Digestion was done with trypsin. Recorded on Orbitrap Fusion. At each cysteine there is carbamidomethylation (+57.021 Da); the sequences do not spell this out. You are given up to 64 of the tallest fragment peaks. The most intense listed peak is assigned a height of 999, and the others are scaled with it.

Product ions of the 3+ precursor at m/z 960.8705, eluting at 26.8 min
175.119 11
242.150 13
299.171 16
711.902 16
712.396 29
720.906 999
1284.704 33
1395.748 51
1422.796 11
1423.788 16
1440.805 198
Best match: KIEILVVLCVICVYVSAKDFVVGTR - unlikely, 35%; alternatively PRGQPNTALLSLVLMAGTFFIAFFLR - unlikely, 5%
More than one sequence is compatible with the scan.
Observed mass: 2879.590 Da
Assigned peaks, taking the likeliest candidate:
m/z 175.119: y1
m/z 711.902: b12-H2O^2
m/z 712.396: b12-NH3^2
m/z 720.906: b12^2
m/z 1422.796: b12-H2O
m/z 1423.788: b12-NH3
m/z 1440.805: b12